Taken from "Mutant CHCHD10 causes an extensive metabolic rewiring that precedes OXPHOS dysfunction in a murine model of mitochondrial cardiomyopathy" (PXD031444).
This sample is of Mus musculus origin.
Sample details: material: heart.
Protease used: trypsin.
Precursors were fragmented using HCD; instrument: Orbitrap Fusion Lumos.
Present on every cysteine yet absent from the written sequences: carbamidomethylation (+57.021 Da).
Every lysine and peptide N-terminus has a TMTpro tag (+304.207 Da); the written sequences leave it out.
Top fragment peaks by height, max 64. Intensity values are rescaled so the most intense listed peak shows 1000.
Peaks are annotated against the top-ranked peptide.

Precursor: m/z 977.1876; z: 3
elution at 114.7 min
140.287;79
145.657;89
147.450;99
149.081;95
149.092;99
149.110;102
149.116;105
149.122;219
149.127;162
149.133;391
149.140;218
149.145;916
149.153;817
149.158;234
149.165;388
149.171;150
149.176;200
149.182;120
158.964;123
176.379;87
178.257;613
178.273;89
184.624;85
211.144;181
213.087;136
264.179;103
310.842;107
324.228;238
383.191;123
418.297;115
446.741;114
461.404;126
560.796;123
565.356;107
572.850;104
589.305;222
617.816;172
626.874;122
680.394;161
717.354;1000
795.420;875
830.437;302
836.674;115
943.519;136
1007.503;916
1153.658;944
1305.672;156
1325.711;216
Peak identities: 717.354 is y7, 830.437 is y8 +L, 943.519 is y9 +L, 1153.658 is y11 +PL, 1325.711 is y13 +GD, 418.297 is b1 +L, 680.394 is b3 +FD, 795.420 is b4 +D, 1007.503 is b6 +PD, 1305.672 is b10, 324.228 is PLL internal, 383.191 is PDLG internal
Top hit: LFDDPDLGGAVSLGDPLLLPAASESR
Match confidence: very likely
Precursor mass error: +0.2 ppm | Measured neutral mass: 2928.541 Da